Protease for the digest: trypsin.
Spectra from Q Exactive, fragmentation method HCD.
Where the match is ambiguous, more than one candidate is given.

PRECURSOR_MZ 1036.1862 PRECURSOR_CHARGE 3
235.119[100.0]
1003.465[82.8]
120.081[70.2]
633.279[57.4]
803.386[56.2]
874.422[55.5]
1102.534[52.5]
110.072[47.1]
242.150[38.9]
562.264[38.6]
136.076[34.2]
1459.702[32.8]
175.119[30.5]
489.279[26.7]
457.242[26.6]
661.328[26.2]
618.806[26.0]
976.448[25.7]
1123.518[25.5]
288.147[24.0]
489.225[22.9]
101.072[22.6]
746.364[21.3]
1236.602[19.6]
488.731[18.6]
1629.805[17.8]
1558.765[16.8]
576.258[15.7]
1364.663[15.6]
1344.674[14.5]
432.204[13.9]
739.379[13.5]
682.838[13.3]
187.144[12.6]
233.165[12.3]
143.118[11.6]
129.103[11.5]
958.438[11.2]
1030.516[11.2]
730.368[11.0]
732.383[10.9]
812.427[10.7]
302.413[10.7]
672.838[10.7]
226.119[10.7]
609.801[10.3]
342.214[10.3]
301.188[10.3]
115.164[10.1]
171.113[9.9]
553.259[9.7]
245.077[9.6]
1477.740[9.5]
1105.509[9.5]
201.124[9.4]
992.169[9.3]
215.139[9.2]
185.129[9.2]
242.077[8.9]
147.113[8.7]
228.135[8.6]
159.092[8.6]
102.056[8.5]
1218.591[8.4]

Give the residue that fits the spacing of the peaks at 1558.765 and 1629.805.
The gap is 71.040, which matches alanine (A), residue mass 71.037.

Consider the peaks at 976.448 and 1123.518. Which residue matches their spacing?
The peaks are 147.070 apart, matching phenylalanine (F) with residue mass 147.068.

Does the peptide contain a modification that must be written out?
Reportable modification: yes; a diglycine remnant of ubiquitin on K17 and carbamidomethylation on C27.

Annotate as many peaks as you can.
101.072 -> Q immonium | 102.056 -> E immonium | 110.072 -> H immonium | 120.081 -> F immonium | 143.118 -> int AV-CO | 171.113 -> int AV | 175.119 -> y1 | 185.129 -> int LA | 226.119 -> int PAG | 228.135 -> int GLG | 235.119 -> b2 | 242.150 -> int QL | 245.077 -> int DE | 288.147 -> b3-H2O | 342.214 -> int K[+114.0429]V | 432.204 -> y3 | 457.242 -> int VDK[+114.0429] | 488.731 -> b9²⁺ | 489.225 -> y4 | 553.259 -> b10-H2O²⁺ | 562.264 -> b10²⁺ | 576.258 -> y5 | 609.801 -> b11-H2O²⁺ | 618.806 -> b11²⁺ | 633.279 -> y6 | 672.838 -> y12²⁺ | 682.838 -> b12²⁺ | 730.368 -> b13-H2O²⁺ | 732.383 -> b7 | 739.379 -> b13²⁺ | 746.364 -> y7 | 803.386 -> y8 | 874.422 -> y9 | 958.438 -> b9-H2O | 976.448 -> b9 | 1003.465 -> y10 | 1030.516 -> precursor-NH3³⁺ | 1102.534 -> y11 | 1105.509 -> b10-H2O | 1123.518 -> b10 | 1218.591 -> b11-H2O | 1236.602 -> b11 | 1344.674 -> y12 | 1364.663 -> b12 | 1459.702 -> y13 | 1477.740 -> b13 | 1558.765 -> y14 | 1629.805 -> y15

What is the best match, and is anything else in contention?
HPAGQQLDEFLQLAVDK[+114.0429]VEAGLGSGPC[+57.0215]R
How sure: confident

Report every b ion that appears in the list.
b2, b7, b9, b10, b11, b12 and b13.

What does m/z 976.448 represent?
The peak at m/z 976.448 is the ion b9, which here means the first 9 residues (HPAGQQLDE), charge 1+.